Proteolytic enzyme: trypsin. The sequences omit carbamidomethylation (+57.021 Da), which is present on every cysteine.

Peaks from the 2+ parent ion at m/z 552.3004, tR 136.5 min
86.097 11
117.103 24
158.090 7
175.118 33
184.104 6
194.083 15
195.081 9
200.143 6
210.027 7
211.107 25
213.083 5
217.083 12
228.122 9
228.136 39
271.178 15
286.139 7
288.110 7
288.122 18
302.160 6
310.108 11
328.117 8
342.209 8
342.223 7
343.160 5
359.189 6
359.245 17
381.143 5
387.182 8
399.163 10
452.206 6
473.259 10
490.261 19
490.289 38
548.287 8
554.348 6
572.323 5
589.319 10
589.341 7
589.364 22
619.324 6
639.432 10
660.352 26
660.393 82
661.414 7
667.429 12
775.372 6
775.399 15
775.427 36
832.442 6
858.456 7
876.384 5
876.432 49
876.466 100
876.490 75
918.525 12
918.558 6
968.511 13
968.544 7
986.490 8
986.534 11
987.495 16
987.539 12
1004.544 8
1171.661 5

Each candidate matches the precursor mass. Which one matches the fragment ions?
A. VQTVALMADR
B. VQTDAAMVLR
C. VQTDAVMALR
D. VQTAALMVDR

Option C. Matched b and y ions: 5 for A, 7 for B, 9 for C and 5 for D.

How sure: confident, 99%
Assigned peaks:
* 86.097 = immonium L/I
* 158.090 = y1-NH3
* 175.118 = y1
* 200.143 = a2
* 211.107 = b2-NH3
* 217.083 = int(TD)
* 228.136 = b2
* 271.178 = y2-NH3
* 286.139 = int(DAV)
* 288.122 = int(TDA)
* 302.160 = int(AVM)
* 342.209 = y3-NH3
* 359.245 = y3
* 473.259 = y4-NH3
* 490.289 = y4
* 572.323 = y5-NH3
* 589.341 = y5
* 660.393 = y6
* 775.427 = y7
* 858.456 = y8-H2O
* 876.466 = y8
* 986.490 = y9-H2O
* 987.495 = y9-NH3
* 1004.544 = y9